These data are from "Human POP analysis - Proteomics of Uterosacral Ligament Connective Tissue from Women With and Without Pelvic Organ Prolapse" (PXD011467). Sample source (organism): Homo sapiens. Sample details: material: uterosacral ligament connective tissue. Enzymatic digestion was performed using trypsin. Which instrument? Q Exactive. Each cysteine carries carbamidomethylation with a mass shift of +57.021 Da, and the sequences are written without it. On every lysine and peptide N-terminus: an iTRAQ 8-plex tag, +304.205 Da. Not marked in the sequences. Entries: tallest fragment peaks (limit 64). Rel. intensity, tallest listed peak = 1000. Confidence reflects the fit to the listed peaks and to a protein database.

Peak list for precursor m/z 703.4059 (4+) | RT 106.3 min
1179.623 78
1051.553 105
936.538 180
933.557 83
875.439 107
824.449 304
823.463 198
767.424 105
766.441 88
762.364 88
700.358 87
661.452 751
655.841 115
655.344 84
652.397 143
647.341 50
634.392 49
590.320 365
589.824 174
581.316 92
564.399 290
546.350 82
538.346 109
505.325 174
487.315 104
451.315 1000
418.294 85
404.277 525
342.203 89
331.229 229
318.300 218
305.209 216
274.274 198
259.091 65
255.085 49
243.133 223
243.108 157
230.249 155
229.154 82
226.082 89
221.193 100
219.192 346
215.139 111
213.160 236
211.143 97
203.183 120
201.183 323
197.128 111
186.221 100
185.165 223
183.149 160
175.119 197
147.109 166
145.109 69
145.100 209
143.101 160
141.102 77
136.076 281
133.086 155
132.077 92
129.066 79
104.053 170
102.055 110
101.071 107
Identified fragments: {"Imm-Q": 101.07, "Imm-E": 102.06, "Imm-M": 104.05, "cleaved tag": 305.21, "y3++": 331.23, "b1+": 404.28, "y1+": 451.32, "b2-H2O+": 487.32, "b2+": 505.33, "y2+": 564.40, "b3+": 652.40, "y3+": 661.45, "b4+": 766.44, "b5+": 823.46, "y6+": 933.56, "b6+": 936.54, "b7+": 1051.55, "b8+": 1179.62}
Interpretation: VTFNGLN(deam)QMIVIELGTNPLK
Est. probability: 45%
Alternative assignments: VTFNGLNQMIVIELGTNPLK at M+1, probability 35%; VTFNGLNQ(deam)MIVIELGTNPLK, probability 10%; VTFN(deam)GLNQMIVIELGTNPLK, probability 5%
Source protein: Decorin (DCN, P07585)
Residues: 168-187
Taxon: Homo sapiens
Precursor neutral mass: 2809.594 Da